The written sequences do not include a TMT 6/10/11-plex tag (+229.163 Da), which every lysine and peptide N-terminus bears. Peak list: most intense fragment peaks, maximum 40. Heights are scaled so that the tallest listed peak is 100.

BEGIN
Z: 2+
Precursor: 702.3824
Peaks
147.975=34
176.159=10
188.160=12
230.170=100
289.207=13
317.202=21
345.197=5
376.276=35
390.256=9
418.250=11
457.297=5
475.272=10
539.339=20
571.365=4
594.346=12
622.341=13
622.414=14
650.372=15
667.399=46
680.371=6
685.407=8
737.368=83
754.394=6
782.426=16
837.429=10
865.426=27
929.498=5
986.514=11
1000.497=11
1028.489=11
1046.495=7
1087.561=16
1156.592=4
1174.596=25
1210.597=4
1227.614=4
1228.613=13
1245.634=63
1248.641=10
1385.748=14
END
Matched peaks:
376.28	y1 +K
539.34	y2 +Y
667.40	y3 +Q
782.43	y4 +D
929.50	y5 +F
986.51	y6 +G
1087.56	y7 +T
317.20	b1 +S
418.25	b2 +T
475.27	b3 +G
622.34	b4 +F
737.37	b5 +D
865.43	b6 +Q
1028.49	b7 +Y
650.37	y3-NH3
289.21	a1
390.26	a2
594.35	a4
837.43	a6
1000.50	a7
230.17	intact tag
Sequences that fit:
#1 STGFDQYK: 0.99
Modifications: only the fixed ones; Formula: C58[13C]8H100N12[15N]2O19; Calculated mass: 1402.7498 Da; Precursor mass error: +0.3 ppm; Matched intensity: 67%; Bond coverage: 7 of 7; Species: Canis lupus; Measured neutral mass: 1402.750 Da; Termini: one end was not made by the enzyme

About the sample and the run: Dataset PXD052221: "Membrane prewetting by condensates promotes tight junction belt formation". organism=Canis lupus familiaris. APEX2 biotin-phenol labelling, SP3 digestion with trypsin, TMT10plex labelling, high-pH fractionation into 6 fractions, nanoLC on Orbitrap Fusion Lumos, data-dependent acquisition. Experimental condition: strain: MDCK-II. enzyme=trypsin. Run on Orbitrap Fusion Lumos.